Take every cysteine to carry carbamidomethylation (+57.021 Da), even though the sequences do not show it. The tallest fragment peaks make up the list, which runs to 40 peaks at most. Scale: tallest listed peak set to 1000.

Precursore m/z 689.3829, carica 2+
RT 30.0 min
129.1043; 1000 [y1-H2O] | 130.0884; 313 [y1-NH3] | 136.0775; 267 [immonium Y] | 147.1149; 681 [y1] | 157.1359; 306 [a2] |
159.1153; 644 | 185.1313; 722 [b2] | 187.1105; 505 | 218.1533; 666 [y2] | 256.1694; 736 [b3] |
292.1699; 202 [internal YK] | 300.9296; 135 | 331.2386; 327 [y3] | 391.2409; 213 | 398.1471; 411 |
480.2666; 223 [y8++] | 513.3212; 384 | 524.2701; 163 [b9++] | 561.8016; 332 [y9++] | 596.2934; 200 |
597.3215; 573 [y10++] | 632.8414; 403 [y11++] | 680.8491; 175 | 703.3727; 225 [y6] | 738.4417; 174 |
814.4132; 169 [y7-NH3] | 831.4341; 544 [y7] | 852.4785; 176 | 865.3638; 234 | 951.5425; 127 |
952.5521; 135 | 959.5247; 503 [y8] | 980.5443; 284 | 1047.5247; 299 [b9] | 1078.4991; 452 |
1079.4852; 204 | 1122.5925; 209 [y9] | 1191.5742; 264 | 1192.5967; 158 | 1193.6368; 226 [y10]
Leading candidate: LAAYKQEQDIAK, almost certain
Modifications: none | Molecular formula: C61H100N16O20 | Calculated monoisotopic mass: 1376.7300 Da | Precursor mass error: +15.4 ppm | Explained intensity: 65% | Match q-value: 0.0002

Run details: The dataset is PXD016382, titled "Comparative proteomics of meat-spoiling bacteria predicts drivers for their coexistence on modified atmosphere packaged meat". Sample details: material: bacterial cells; medium: meat simulation medium; time: exponential growth phase. Protease used: trypsin. The instrument was Q Exactive HF-X, and the fragmentation method was HCD.